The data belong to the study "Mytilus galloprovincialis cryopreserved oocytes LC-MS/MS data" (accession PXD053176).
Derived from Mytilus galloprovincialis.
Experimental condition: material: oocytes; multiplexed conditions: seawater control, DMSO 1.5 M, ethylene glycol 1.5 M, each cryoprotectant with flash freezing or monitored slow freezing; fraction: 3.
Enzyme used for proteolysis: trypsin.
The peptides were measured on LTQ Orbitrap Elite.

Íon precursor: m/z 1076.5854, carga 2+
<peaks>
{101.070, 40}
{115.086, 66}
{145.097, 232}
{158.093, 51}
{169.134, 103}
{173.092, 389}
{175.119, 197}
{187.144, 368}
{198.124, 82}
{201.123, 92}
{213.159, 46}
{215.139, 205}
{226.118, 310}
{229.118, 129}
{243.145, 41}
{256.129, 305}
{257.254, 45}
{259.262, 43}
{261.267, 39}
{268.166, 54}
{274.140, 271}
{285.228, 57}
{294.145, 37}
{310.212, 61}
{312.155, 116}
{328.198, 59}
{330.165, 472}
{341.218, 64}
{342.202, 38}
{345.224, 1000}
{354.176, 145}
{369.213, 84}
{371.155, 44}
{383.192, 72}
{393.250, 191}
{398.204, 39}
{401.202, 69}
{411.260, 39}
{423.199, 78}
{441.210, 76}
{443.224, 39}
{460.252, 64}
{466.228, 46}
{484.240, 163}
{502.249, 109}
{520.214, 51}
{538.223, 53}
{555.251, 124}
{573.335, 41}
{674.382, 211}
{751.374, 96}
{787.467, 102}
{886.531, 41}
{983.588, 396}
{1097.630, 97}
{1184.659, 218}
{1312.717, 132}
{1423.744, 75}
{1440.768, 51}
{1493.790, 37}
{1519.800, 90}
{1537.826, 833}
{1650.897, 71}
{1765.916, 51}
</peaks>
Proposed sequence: TATIDIPQQSNPVITIDGIR
Match confidence: high, 99%
Molecular formula: C93H158N26O32
Error: +1.3 ppm
Bond coverage: 16 of 19
From protein: Uncharacterized protein (MGAL_10B013252, A0A8B6GPB5)
Species: Mytilus galloprovincialis
Observed mass: 2151.156 Da
Order not shown by the fragments: T1-A2, I4-D5, G18-I19
Peaks accounted for: 101.070 imm(Q); 145.097 a2+; 158.093 y1-NH3+; 173.092 b2+; 175.119 y1+; 187.144 internal TI-CO; 198.124 internal PQ-CO; 201.123 internal ID-CO; 213.159 internal VI; 215.139 internal TI; 226.118 internal PQ; 229.118 internal ID; 256.129 b3-H2O+; 274.140 b3+; 310.212 internal PVI; 312.155 internal TID-H2O; 328.198 y3-NH3+; 330.165 internal TID; 342.202 internal IDI; 345.224 y3+; 354.176 internal PQQ; 369.213 b4-H2O+; 398.204 internal SNPV; 401.202 internal ATID; 411.260 internal PVIT; 441.210 internal PQQS; 443.224 y4-NH3+; 460.252 y4+; 484.240 b5-H2O+; 502.249 b5+; 555.251 internal PQQSN; 573.335 y5+; 674.382 y6+; 787.467 y7+; 886.531 y8+; 983.588 y9+; 1097.630 y10+; 1184.659 y11+; 1312.717 y12+; 1423.744 y13-NH3+; 1440.768 y13+; 1537.826 y14+